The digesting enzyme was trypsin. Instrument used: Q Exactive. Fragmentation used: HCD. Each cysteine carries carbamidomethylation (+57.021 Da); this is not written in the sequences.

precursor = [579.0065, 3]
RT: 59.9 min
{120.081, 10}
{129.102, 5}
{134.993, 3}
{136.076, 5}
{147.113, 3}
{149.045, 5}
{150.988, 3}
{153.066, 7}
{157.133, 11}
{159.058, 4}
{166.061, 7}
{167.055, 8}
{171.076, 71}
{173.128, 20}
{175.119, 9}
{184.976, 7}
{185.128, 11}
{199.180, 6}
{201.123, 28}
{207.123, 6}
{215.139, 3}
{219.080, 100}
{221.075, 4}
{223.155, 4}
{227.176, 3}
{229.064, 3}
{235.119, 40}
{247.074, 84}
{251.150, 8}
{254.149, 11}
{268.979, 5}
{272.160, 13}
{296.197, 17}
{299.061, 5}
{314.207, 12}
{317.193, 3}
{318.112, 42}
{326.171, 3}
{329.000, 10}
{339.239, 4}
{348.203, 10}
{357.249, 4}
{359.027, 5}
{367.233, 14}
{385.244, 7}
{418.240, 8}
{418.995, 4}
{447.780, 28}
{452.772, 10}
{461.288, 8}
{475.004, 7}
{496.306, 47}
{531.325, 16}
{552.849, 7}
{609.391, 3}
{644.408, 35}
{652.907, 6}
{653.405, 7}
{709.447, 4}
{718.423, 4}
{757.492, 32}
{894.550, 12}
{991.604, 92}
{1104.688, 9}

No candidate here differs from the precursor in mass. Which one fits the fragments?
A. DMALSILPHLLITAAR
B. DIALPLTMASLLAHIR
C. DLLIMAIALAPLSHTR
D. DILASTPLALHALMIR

A - DMALSILPHLLITAAR. Matching b and y ions: 17 for A, 4 for B, 1 for C and 1 for D.

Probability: 99%
Peak annotations:
157.13  int(AL-CO)
173.13  int(LS-CO)
175.12  y1
185.13  int(AL)
199.18  int(IL-CO)
201.12  int(LS)
207.12  int(PH-CO)
215.14  int(IT)
219.08  a2
223.16  int(HL-CO)
227.18  int(IL)
229.06  b2-H2O
235.12  int(PH)
247.07  b2
251.15  int(HL)
254.15  int(ALS-H2O)
272.16  int(ALS)
296.20  int(LSI-H2O)
314.21  int(LSI)
317.19  y3
318.11  b3
348.20  int(LPH)
385.24  int(ALSI)
418.24  y4
447.78  y8²⁺
461.29  int(ILPH)
496.31  y9²⁺
531.33  y5
552.85  y10²⁺
609.39  y11²⁺
644.41  y6
652.91  y12²⁺
653.41  y12²⁺ 13C
709.45  y13²⁺
757.49  y7
894.55  y8
991.60  y9
1104.69  y10